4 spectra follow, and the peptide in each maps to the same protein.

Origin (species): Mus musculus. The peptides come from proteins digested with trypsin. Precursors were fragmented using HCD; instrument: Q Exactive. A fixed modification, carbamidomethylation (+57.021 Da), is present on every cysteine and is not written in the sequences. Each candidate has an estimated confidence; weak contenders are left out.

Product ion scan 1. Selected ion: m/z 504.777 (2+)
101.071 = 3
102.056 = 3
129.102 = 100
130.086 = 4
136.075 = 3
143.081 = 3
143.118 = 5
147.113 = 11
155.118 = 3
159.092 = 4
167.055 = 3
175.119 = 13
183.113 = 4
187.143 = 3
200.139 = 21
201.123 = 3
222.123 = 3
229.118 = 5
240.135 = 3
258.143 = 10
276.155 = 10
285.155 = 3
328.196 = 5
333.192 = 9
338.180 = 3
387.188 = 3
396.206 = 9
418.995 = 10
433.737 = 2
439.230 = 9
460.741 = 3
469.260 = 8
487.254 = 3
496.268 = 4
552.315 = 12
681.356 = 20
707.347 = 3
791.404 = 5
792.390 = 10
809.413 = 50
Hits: {"AKQEITYR": 0.99}
What each peak is:
imm(Q)	101.071
imm(E)	102.056
imm(Y)	136.075
y1	175.119
b2-17	183.113
b2	200.139
b3	328.196
y2	338.180
y6-18^2	396.206
y3	439.230
y7-17^2	460.741
y7^2	469.260
parent-17^2	496.268
y4	552.315
y5	681.356
y6-18	791.404
y6-17	792.390
y6	809.413

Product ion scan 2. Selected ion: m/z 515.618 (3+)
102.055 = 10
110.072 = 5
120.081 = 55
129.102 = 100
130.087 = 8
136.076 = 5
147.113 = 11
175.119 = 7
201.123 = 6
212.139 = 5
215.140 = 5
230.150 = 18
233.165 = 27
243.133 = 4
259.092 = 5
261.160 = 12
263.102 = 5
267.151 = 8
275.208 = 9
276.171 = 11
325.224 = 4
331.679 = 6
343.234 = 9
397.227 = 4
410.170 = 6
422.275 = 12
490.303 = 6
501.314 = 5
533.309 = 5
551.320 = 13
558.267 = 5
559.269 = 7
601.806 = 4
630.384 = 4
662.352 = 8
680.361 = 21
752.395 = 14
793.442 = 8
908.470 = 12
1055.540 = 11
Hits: {"TKIFFDIEEFKK": 0.99}
What each peak is:
imm(E)	102.055
imm(F)	120.081
y1-18	129.102
y1-17	130.087
y1	147.113
b2-18	212.139
int. IE-28	215.140
b2	230.150
int. IF-28	233.165
int. IE	243.133
int. EE	259.092
int. IF	261.160
int. FD	263.102
y2	275.208
int. FK	276.171
b3-18	325.224
y5-18^2	331.679
b3	343.234
y6^2	397.227
int. FFD	410.170
y3	422.275
b4	490.303
y4-18	533.309
y4	551.320
y9^2	601.806
y5-18	662.352
y5	680.361
b6	752.395
y6	793.442
y7	908.470
y8	1055.540

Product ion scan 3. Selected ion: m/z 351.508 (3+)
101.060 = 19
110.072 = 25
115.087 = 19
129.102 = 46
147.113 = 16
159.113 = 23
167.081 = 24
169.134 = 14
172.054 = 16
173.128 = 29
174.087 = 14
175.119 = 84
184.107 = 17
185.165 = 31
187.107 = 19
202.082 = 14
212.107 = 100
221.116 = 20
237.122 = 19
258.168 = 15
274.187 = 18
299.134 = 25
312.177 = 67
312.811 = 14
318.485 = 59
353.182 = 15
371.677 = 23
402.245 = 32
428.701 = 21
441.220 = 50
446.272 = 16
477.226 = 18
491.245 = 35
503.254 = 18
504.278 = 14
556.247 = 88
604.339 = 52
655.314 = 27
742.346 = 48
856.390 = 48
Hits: {"VPNSVDEHR": 0.99}
What each peak is:
imm(H)	110.072
int. SV-28	159.113
a2	169.134
int. NS-28	174.087
y1	175.119
int. SV	187.107
int. NS	202.082
y3-18^2	212.107
y3^2	221.116
int. PNS	299.134
y2	312.177
y8^3	318.485
y6^2	371.677
y7^2	428.701
y3	441.220
y8^2	477.226
y4	556.247
y5	655.314
y6	742.346
y7	856.390

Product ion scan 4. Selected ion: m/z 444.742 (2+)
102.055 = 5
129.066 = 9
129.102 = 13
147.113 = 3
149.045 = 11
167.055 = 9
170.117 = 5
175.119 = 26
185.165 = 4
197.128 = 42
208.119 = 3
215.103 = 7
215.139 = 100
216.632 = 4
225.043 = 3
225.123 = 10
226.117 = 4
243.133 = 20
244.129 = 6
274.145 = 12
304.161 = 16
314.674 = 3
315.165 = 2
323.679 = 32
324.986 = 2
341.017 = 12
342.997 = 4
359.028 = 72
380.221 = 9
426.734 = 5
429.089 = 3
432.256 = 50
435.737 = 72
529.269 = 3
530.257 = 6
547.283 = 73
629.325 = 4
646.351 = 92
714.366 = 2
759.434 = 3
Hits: {"EIVDKER": 0.99}
What each peak is:
a1	102.055
y1	175.119
int. VD	215.103
a2	215.139
b2-18	225.123
b2	243.133
int. DK	244.129
y4^2	274.145
y2	304.161
y5-18^2	314.674
y5-17^2	315.165
y5^2	323.679
y6^2	380.221
y3	432.256
parent-18^2	435.737
y4-18	529.269
y4-17	530.257
y4	547.283
y5-17	629.325
y5	646.351
b6	714.366
y6	759.434

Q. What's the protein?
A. LINE-1 type transposase domain-containing protein 1 (L1td1, Q587J6).

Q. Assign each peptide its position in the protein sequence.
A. EIVDKER (602-608), VPNSVDEHR (664-672), AKQEITYR (697-704), TKIFFDIEEFKK (755-766).

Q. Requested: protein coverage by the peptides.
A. 36 of the 782 residues, or 5%.